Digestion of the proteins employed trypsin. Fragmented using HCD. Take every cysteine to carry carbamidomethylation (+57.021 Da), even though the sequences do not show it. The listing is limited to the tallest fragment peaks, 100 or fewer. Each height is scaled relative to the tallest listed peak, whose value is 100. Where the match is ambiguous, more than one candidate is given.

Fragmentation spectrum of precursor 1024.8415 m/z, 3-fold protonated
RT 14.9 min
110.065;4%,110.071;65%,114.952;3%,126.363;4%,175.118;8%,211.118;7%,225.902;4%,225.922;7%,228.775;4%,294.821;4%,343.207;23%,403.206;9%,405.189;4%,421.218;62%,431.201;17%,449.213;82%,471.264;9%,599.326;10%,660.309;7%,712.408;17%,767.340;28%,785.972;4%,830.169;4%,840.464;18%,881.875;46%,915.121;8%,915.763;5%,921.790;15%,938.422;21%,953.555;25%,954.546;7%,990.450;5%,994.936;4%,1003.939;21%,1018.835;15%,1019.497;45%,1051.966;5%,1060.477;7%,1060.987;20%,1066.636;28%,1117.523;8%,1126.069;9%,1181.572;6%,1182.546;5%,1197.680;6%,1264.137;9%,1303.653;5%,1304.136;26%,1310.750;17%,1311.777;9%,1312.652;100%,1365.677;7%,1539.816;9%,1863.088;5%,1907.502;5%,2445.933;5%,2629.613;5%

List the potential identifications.
(pyro)-QVTHPNYNSRTHDNDLMLLQLQQPAR, 99%

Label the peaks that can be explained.
1312.652 (y22²⁺) | 449.213 (b4) | 110.071 (H immonium) | 421.218 (a4) | 881.875 (b15²⁺) | 767.340 (b13²⁺) | 1066.636 (y9) | 1304.136 (y22-NH3²⁺) | 953.555 (y8) | 343.207 (y3) | 1003.939 (b17²⁺) | 938.422 (b16²⁺) | 840.464 (y7) | 712.408 (y6) | 1310.750 (y11) | 431.201 (b4-H2O) | 1018.835 (prec-H2O³⁺) | 599.326 (y5) | 1264.137 (y21²⁺) | 1539.816 (y13) | 471.264 (y4) | 175.118 (y1) | 660.309 (b6) | 1060.477 (b18²⁺) | 1197.680 (y10) | 1303.653 (y22-H2O²⁺) | 1051.966 (b18-NH3²⁺) | 994.936 (b17-H2O²⁺)

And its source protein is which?
Kallikrein-14 (KLK14, Q9P0G3), residues 113 to 138.